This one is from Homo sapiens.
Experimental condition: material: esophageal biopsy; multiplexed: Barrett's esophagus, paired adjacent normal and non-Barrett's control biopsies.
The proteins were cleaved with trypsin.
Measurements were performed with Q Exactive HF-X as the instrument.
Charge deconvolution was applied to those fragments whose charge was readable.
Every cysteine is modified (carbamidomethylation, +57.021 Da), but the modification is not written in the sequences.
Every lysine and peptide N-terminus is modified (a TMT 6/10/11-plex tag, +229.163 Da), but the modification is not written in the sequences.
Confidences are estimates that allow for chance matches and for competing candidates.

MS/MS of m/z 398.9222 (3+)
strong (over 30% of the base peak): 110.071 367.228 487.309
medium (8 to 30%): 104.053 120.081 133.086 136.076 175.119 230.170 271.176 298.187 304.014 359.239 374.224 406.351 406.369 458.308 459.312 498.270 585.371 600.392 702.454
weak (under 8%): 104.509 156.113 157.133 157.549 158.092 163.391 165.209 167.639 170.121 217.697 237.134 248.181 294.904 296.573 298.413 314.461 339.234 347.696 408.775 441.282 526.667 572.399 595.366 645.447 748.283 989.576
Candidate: SGLLHVAIR
Assignment confidence: confident, 99%
Also possible: nothing close
Precursor error: +0.0 ppm
Intensity explained: 57%
Cleavages seen: 6 of 8
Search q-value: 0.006
Species: Homo sapiens
Measured neutral mass: 1193.745 Da
Order not shown by the fragments: S1-G2, A7-I8
Peaks accounted for:
110.07	Imm-H
158.09	y(1)-NH3
175.12	y(1)
230.17	intact tag
237.13	internal HV
271.18	y(2)-NH3
298.19	y(5)++
359.24	y(3)
374.22	b(2)
441.28	y(4)-NH3
458.31	y(4)
459.31	a(3)
487.31	b(3)
572.40	a(4)
595.37	y(5)
600.39	b(4)